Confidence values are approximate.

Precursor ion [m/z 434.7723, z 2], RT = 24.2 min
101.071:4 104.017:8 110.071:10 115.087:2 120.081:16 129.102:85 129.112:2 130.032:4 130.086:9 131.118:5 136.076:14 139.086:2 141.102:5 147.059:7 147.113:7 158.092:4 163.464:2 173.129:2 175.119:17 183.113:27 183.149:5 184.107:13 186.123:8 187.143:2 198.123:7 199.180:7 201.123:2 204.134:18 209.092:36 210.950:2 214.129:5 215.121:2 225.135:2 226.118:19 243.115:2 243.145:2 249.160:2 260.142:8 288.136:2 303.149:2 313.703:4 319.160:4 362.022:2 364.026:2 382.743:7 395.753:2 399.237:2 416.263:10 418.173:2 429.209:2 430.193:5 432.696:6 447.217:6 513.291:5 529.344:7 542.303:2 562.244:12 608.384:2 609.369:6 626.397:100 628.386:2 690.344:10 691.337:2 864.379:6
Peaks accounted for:
immonium R: 129.112
y1-NH3+: 158.092
y1+: 175.119
b2-H2O+: 225.135
b2-NH3+: 226.118
b2+: 243.145
y6++: 313.703
y4-NH3+: 399.237
y4+: 416.263
y5+: 529.344
y6-NH3+: 609.369
y6+: 626.397
First choice: NKPLGLAR (confidence 0.95)
PTMs: none
Monoisotopic mass: 867.5290 Da
Precursor error: +1.2 ppm
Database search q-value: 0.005
Precursor neutral mass: 867.530 Da
Order taken from the database: N1-K2, G5-A7

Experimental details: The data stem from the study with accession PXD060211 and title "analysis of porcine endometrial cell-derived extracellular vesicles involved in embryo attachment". The biological material was derived from Sus scrofa domesticus. Experimental condition: strain: primary endometrial cells; material: extracellular vesicles from cell culture medium; medium: DMEM without fetal bovine serum. Peptides were produced with trypsin as the protease. These spectra were measured on Q Exactive.